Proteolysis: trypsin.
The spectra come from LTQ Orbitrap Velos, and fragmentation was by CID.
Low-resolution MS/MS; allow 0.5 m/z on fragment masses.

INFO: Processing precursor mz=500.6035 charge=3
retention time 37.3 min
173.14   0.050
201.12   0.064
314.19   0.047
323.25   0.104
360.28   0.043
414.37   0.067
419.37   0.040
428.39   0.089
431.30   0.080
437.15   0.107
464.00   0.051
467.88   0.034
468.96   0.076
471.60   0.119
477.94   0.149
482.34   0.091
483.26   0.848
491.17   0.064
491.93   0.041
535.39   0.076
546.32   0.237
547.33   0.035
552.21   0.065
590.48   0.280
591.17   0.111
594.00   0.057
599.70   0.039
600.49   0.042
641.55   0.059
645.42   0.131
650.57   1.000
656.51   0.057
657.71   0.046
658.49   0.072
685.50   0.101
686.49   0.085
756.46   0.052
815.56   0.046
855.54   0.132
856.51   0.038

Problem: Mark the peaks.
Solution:
173.14,a2
201.12,b2
314.19,b3
323.25,y6^2+
360.28,y3
419.37,b8-H2O^2+
428.39,b8^2+
431.30,y4
477.94,b9^2+
546.32,y5
547.33,y5 M+1
594.00,y11^2+
645.42,y6
650.57,y12^2+
756.46,b7
855.54,b8
856.51,b8 M+1

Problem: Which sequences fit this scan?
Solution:
* TVLTHGFVVDAQGR: 99%

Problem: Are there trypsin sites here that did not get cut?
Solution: Missed cleavages: none.

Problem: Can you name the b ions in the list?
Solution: b2, b3, b7, b8 and b9.

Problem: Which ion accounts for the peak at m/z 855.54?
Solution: m/z 855.54 is labelled b8, which refers to the first 8 residues (TVLTHGFV), charge 1+.

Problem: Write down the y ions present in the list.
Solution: y3, y4, y5, y6, y11 and y12.